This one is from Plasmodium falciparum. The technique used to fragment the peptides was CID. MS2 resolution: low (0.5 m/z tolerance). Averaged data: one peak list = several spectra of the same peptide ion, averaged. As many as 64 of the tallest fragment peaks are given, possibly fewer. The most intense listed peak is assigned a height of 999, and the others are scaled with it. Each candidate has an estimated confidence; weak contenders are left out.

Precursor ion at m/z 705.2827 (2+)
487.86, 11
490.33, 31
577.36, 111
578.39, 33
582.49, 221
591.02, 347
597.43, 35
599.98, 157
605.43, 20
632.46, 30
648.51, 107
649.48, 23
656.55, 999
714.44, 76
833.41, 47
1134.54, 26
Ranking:
  (+42.01)-ASS(+79.97)NDVHSDVEK, probability 0.80
  (+42.01)-AS(+79.97)SNDVHSDVEK, probability 0.20
Matched peaks (best match):
y4 490.33
y5 577.36
y5+i 578.39
b5 597.43
y11-98(2+) 599.98
b11(2+) 632.46
parent-98(2+) 656.55
y6 714.44
b7 833.41
b10 1134.54